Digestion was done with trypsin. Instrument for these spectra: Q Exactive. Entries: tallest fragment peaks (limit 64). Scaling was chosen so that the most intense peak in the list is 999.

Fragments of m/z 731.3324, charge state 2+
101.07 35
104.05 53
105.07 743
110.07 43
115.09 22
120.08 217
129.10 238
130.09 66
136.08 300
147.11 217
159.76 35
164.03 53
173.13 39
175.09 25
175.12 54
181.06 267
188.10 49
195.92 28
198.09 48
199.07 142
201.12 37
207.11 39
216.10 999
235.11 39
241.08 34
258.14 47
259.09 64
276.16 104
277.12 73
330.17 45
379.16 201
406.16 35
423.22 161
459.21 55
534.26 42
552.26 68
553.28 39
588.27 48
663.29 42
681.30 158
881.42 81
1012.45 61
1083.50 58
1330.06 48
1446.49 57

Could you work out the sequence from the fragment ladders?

Precursor record: m/z 731.3324 | charge 2+ | neutral mass 1460.650 Da.

y fragments, read from the C-terminus, starting with one water and one proton (19.018):
y1 147.11: +128.09 = K
y2 276.16: +129.05 = E
y3 423.22: +147.06 = F
y4 552.26: +129.04 = E
y5 681.30: +129.04 = E
y7 881.42: +200.12 = tentatively L/I + S, or T + V, order unknown
y8 1012.45: +131.03 = M
y9 1083.50: +71.05 = A
Last y ion to whole peptide (MH+): 378.16 = a gap of unknown composition

b series (read from the N-terminus; start 1.007, a proton):
b2 216.10: +215.09 = tentatively N + T, or Q + S, order unknown
b3 379.16: +163.06 = Y

The steps fix [215.09 Da]YAM[200.12 Da]EEFEK, where a mass stands for residues that they leave open.

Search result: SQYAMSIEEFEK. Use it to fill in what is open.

SQ accounts for the 215.09 gap (calc. 215.091).
SI accounts for the 200.12 gap (calc. 200.116).
Whole peptide: calculated 1460.649 Da, measured 1460.650.

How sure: 99%
Fragment annotation: 101.07: immonium Q, 104.05: immonium M, 120.08: immonium F, 129.10: y1-H2O, 130.09: y1-NH3, 136.08: immonium Y, 147.11: y1, 173.13: SI-CO internal, 188.10: a2, 198.09: b2-H2O, 199.07: b2-NH3, 201.12: SI internal, 207.11: YA-CO internal, 216.10: b2, 235.11: YA internal, 241.08: EE-H2O internal, 258.14: y2-H2O, 259.09: EE internal, 276.16: y2, 277.12: EF internal, 330.17: SIE internal, 379.16: b3, 406.16: EEF internal, 423.22: y3, 459.21: SIEE internal, 534.26: y4-H2O, 552.26: y4, 663.29: y5-H2O, 681.30: y5, 881.42: y7, 1012.45: y8, 1083.50: y9